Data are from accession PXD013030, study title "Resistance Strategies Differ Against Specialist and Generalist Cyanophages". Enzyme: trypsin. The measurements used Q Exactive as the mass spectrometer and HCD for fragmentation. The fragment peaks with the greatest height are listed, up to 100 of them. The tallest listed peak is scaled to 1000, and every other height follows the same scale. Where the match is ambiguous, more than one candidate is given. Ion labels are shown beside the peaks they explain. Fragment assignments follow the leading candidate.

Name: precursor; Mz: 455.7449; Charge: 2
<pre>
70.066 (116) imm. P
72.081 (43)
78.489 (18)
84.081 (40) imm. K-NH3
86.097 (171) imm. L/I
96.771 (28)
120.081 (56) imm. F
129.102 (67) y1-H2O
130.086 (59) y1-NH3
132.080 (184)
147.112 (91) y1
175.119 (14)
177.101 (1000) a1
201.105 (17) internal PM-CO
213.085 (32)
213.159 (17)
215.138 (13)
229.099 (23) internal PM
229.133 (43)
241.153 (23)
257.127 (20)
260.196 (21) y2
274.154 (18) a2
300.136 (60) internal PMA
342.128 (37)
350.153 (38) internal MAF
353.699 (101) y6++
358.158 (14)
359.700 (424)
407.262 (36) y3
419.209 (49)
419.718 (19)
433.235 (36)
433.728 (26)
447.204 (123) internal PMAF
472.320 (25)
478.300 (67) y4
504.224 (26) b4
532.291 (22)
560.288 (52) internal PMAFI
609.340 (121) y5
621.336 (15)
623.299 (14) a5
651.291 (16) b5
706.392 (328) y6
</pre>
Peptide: [+57.0215]-FPMAFIK, 85%
PTMs: carbamidomethylation on the N-terminus; Error: -3.3 ppm; Explained intensity: 71%; Order not fixed by the main ion series: none